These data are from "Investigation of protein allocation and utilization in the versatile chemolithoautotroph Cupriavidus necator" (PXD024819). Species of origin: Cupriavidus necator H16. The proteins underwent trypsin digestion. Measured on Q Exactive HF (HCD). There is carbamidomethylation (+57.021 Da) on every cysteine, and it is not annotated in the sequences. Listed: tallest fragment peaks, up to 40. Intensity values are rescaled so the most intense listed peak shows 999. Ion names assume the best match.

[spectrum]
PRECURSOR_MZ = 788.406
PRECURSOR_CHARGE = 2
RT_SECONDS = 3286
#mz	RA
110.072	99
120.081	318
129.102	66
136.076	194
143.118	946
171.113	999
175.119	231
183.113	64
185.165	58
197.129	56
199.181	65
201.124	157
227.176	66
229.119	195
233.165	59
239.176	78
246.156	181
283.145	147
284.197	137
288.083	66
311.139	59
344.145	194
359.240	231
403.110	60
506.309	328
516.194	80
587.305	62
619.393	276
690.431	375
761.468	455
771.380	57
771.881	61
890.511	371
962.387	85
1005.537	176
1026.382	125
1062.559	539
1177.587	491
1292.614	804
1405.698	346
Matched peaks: {"120.08": "Imm-F", "143.12": "a2", "171.11": "b2", "175.12": "y1", "201.12": "internal LD-CO", "229.12": "internal LD", "246.16": "y2", "284.20": "b3", "288.08": "internal DN[Deamidated]G", "344.15": "internal LDN[Deamidated]", "359.24": "y3", "403.11": "internal DN[Deamidated]GD", "506.31": "y4", "619.39": "y5", "690.43": "y6", "761.47": "y7", "890.51": "y8", "1005.54": "y9", "1062.56": "y10", "1177.59": "y11", "1292.61": "y12", "1405.70": "y13"}
Peptide call: AVLDN[Deamidated]GDEAALFLAR
Conf.: 99%
Molecular formula: C69H110N18O24; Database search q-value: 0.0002; From protein: Urease accessory protein UreE (ureE, O30338); Position in protein: 39-53; Taxon: Cupriavidus necator; Observed mass: 1574.797 Da; Order taken from the database: A1-V2